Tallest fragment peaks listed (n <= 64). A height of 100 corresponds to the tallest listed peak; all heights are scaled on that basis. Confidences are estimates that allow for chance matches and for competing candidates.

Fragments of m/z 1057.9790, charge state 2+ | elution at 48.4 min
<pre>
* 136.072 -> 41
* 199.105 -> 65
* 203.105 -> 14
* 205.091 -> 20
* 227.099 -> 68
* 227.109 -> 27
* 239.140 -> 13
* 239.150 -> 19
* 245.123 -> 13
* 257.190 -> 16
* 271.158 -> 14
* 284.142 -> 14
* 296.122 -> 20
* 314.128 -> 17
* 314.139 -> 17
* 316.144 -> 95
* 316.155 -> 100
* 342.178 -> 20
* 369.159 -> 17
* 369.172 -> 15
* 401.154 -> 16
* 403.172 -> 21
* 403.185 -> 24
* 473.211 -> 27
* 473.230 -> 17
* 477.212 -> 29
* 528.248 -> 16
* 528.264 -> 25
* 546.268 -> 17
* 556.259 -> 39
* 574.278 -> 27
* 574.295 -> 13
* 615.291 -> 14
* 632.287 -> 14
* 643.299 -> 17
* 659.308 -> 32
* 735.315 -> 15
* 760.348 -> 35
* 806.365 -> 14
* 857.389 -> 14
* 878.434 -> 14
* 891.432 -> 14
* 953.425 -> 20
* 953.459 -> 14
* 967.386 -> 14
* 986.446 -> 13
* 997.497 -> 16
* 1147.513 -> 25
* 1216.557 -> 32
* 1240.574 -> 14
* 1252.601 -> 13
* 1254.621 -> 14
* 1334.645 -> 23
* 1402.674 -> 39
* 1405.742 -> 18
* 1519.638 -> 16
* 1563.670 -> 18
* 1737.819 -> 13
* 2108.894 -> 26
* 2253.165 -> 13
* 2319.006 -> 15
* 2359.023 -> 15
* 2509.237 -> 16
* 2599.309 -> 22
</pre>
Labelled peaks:
* 316.16 = y(3)
* 403.19 = y(4)
* 284.14 = b(2)
* 528.26 = b(4)
* 659.31 = b(5)
* 760.35 = b(6)
* 857.39 = b(7)
* 986.45 = b(8)
* 1402.67 = b(12)
* 1240.57 = y(11)-H2O
* 296.12 = internal-PES-H2O
* 314.14 = internal-PES
* 342.18 = internal-PPF
* 473.23 = internal-PPFM
* 574.28 = internal-PPFMT
* 643.30 = internal-PESSLE
Assignment: WPPFMTPESSLEFYSPEA, 0.99
Modified residues: none
Calculated mass: 2113.9343 Da
Precursor error: +4.3 ppm
Intensity explained: 29%
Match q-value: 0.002
Neutral mass: 2113.943 Da
Residues whose order the peaks leave open: W1-P2, P3-F4, S9-E12, F13-Y14, P16-A18

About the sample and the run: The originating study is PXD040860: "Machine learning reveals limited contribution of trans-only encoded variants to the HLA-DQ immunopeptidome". Material from Homo sapiens was analysed. Recorded for this sample: run type: fraction series; strain: IHW09093; material: HLA-homozygous B lymphoblastoid cells; medium: RPMI with 15% fetal bovine serum and sodium pyruvate; extract: HLA-DQ-bound peptides (SPVL3 antibody affinity eluate); fraction: RP-HPLC fraction 28. Digestion protocol: none (no protease). Instrument used: TripleTOF 5600.